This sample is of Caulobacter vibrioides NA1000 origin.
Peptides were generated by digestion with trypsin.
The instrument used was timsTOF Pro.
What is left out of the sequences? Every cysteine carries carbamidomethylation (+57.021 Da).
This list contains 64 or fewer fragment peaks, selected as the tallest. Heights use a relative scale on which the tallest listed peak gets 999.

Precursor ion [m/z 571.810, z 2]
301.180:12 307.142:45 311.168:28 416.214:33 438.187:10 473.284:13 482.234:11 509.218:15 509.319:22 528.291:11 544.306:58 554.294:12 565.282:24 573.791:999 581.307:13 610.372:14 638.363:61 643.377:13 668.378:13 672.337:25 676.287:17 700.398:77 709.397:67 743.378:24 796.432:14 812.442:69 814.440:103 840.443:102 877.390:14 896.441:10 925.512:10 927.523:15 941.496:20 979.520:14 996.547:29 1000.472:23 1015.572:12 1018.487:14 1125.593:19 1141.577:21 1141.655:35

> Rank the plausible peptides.
GASINGVKPTAQ, probability 99%

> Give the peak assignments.
311.17 is b4-H2O, 416.21 is y4, 482.23 is b6-H2O, 544.31 is y5, 581.31 is b7-H2O, 643.38 is y6, 700.40 is y7, 709.40 is b8-H2O, 796.43 is y8-H2O, 814.44 is y8, 925.51 is b10, 927.52 is y9, 979.52 is b11-NH3, 996.55 is b11

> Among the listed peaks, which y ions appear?
y4, y5, y6, y7, y8 and y9.

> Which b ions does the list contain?
b10 and b11.

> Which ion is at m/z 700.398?
The peak at m/z 700.398 is y7: the last 7 residues (GVKPTAQ), charge 1+.